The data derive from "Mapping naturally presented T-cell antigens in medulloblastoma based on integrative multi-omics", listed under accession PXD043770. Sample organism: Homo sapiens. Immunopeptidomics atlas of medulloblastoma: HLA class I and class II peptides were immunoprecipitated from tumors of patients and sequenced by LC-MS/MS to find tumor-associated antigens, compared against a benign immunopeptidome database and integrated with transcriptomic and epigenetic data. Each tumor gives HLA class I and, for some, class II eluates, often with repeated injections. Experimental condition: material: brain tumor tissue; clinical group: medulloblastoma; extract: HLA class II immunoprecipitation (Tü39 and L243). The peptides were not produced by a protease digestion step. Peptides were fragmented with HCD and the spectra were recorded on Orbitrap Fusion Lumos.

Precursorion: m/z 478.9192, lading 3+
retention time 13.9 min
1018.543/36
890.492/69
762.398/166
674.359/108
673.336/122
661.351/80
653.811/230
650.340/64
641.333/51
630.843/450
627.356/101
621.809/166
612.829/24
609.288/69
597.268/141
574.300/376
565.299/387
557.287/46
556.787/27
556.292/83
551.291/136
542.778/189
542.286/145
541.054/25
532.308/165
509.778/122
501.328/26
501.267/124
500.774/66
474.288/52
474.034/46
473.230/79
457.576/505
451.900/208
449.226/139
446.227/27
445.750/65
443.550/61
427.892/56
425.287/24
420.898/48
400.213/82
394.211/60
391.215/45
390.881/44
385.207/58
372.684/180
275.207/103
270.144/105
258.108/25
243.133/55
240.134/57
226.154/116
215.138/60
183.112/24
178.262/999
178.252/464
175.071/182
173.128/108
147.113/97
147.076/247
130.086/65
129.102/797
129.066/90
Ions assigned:
| m/z | ion |
|---|---|
| 147.113 | y1 |
| 275.207 | y2 |
| 532.308 | y5 |
| 661.351 | y6 |
| 762.398 | y7 |
| 890.492 | y8 |
| 445.750 | y8++ |
| 1018.543 | y9 |
| 509.778 | y9++ |
| 574.300 | y10++ |
| 630.843 | y11++ |
| 420.898 | y11+++ |
| 674.359 | y12++ |
| 175.071 | b2 |
| 129.102 | y1-H2O |
| 130.086 | y1-NH3 |
| 500.774 | y9-H2O++ |
| 501.267 | y9-NH3++ |
| 565.299 | y10-H2O++ |
| 270.144 | b3-H2O |
| 147.076 | a2 |
| 258.108 | internal EGA |
Hits: {"SSIEQKTEGAEKK": "99%"}
Mods: none | Error: -0.3 ppm | Share of listed intensity explained: 42% | Bonds covered: 10 of 12 | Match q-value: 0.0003 | Protein: 14-3-3 protein zeta/delta (YWHAZ, P63104) | Position in protein: 63-75 | Organism: Homo sapiens | Order taken from the database: G9-E11